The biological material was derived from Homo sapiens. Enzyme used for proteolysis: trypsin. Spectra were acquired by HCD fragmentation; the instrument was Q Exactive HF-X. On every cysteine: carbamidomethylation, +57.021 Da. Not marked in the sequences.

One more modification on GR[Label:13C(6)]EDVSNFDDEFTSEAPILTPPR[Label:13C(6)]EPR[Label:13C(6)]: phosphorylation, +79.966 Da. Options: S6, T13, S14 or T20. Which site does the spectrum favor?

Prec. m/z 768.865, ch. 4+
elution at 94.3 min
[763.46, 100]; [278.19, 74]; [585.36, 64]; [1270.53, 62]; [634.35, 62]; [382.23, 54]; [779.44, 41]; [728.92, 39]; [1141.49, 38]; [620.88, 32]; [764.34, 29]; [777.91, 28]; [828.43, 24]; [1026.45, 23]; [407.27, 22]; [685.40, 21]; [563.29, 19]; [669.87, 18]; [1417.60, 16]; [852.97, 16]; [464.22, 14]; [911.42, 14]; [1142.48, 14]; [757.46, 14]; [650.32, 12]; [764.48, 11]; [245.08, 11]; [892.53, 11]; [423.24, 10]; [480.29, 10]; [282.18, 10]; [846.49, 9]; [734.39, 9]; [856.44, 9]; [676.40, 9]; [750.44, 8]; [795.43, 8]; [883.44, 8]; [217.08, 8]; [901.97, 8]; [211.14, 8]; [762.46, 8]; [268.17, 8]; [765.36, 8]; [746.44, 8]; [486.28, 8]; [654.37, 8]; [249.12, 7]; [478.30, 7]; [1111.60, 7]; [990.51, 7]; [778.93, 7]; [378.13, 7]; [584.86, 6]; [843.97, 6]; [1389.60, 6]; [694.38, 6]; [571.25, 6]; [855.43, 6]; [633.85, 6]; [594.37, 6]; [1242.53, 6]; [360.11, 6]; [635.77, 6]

The signal assigned to y10+++ at 423.24, y10++ at 634.35 and y11++ at 669.87 is compatible with T20 and not with S14. Putting the modification on T20 matches y10++ at 634.35, y11++ at 669.87 and y13++ at 777.91; putting it on T13 does not. There is a fit between y10++ at 634.35, b10+ at 1141.49 and b11+ at 1270.53 and T20, and none between y10++ at 634.35, b10+ at 1141.49 and b11+ at 1270.53 and S6. The site is T20: GR[Label:13C(6)]EDVSNFDDEFTSEAPILT[Phospho]PPR[Label:13C(6)]EPR[Label:13C(6)].

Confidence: near certain, 99%
Assignments:
211.14: int. PI
217.08: int. SE
245.08: int. ED
249.12: int. FT
278.19: y2+
282.18: int. API
360.11: int. DDE
378.13: int. FDD
382.23: y6++
423.24: y10+++
464.22: b4+
480.29: y8-H3PO4++
486.28: int. PPR[Label:13C(6)]E
563.29: b5+
571.25: b10++
585.36: y10-H3PO4++
620.88: y11-H3PO4++
634.35: y10++
635.77: b11++
650.32: b6+
669.87: y11++
685.40: y12-H3PO4++
728.92: y13-H3PO4++
734.39: y12++
746.44: y6-NH3+
763.46: y6+
777.91: y13++
779.44: y14-H3PO4++
828.43: y14++
846.49: y7-H3PO4+
852.97: y15-H3PO4++
883.44: a8+
901.97: y15++
911.42: b8+
1026.45: b9+
1141.49: b10+
1242.53: a11+
1270.53: b11+
1389.60: a12+
1417.60: b12+